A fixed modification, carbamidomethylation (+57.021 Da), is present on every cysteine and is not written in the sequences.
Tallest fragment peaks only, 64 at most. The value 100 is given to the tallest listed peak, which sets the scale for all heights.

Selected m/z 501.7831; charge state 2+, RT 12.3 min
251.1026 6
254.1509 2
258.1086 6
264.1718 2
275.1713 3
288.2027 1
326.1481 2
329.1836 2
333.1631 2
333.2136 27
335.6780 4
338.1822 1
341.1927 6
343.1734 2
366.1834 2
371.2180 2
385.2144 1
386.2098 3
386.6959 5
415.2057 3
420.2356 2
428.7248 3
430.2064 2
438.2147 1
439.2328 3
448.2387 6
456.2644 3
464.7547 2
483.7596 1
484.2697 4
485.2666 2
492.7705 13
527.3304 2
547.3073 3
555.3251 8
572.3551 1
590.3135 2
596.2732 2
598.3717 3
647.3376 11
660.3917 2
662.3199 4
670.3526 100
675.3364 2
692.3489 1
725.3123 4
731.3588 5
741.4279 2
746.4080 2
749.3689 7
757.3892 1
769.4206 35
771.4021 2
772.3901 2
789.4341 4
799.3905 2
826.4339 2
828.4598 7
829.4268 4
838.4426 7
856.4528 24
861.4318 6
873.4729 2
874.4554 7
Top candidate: GRELVDVSK, probability 0.99
Precursor error: +1.1 ppm
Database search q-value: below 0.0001
Species: Myxococcus xanthus
Observed mass: 1001.552 Da
Explained peaks: b3-NH3 = 326.1481, y3 = 333.2136, b6^2+ = 335.6780, b3 = 343.1734, b7^2+ = 385.2144, b8^2+ = 428.7248, b4-NH3 = 439.2328, y4 = 448.2387, y8-NH3^2+ = 464.7547, a5 = 527.3304, y5 = 547.3073, b5 = 555.3251, y6 = 660.3917, b6 = 670.3526, a7 = 741.4279, b7 = 769.4206, y7 = 789.4341, a8 = 828.4598, b8-H2O = 838.4426, b8 = 856.4528

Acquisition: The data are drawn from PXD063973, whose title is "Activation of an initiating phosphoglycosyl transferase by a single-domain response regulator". Derived from Myxococcus xanthus DK 1622. Proteolytic enzyme: trypsin. Spectra were acquired by HCD fragmentation; the instrument was Orbitrap Exploris 480.